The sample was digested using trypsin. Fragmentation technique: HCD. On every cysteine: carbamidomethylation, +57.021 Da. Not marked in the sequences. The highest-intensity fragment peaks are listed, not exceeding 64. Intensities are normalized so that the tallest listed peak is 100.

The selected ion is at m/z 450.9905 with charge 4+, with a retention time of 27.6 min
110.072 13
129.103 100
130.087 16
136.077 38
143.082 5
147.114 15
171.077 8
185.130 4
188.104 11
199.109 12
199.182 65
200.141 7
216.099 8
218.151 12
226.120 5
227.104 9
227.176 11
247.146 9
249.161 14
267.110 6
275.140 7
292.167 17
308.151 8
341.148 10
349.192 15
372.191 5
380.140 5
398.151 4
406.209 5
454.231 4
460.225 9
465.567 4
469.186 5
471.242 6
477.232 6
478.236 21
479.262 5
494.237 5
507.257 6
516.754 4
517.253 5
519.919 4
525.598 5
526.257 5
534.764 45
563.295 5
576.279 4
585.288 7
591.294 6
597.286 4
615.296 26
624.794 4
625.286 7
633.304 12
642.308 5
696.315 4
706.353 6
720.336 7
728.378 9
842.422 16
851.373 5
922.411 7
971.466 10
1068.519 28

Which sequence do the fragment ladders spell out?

The precursor m/z of 450.9905 at charge 4+ translates to a neutral mass of 1799.933 Da.

Beginning at water plus a proton (19.018), read the y ions from the C-terminus:
y1 147.114: +128.096 = K
y2 218.151: +71.037 = A
y3 349.192: +131.041 = M
y4 478.236: +129.044 = E
y5 615.296: +137.060 = H
y6 728.378: +113.082 = L/I
y7 842.422: +114.044 = N
y8 971.466: +129.044 = E
y9 1068.519: +97.053 = P
The whole peptide (MH+) lies 732.42 above the last y ion, matching an open gap

These steps get as far as [gap 732.42]PENLHEMAK, leaving the gaps open. Leu and Ile weigh the same, so both are written L.

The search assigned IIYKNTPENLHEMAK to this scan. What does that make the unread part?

IIYKNT accounts for the 732.42 gap (calc. 732.417).
Calculated mass 1799.924 Da; observed 1799.933 Da.

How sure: very high
Labelled peaks: 129.103 [y_1-H2O] | 199.182 [a_2] | 534.764 [y_9++] | 136.077 [Imm-Y] | 1068.519 [y_9] | 615.296 [y_5] | 478.236 [y_4] | 292.167 [internal YK] | 130.087 [y_1-NH3] | 842.422 [y_7] | 147.114 [y_1] | 349.192 [y_3] | 110.072 [Imm-H] | 633.304 [y_11-H2O++] | 218.151 [y_2] | 199.109 [internal TP] | 188.104 [internal NT-CO] | 227.176 [b_2] | 341.148 [internal PEN] | 971.466 [y_8] | 460.225 [y_4-H2O] | 728.378 [y_6] | 227.104 [internal PE] | 308.151 [y_5++] | 216.099 [internal NT] | 585.288 [y_10++] | 720.336 [internal PENLHE] | 200.141 [y_2-H2O] | 706.353 [y_12++] | 477.232 [y_8-H2O++] | 507.257 [internal YKNT] | 471.242 [y_12+++] | 591.294 [internal PENLH] | 267.110 [internal HE] | 563.295 [y_14+++] | 380.140 [internal HEM-H2O] | 642.308 [y_11++] | 494.237 [internal ENLH] | 469.186 [internal HEMA] | 406.209 [internal YKN] | 525.598 [y_13+++] | 597.286 [y_5-H2O] | 454.231 [internal PENL] | 398.151 [internal HEM] | 576.279 [y_10-H2O++]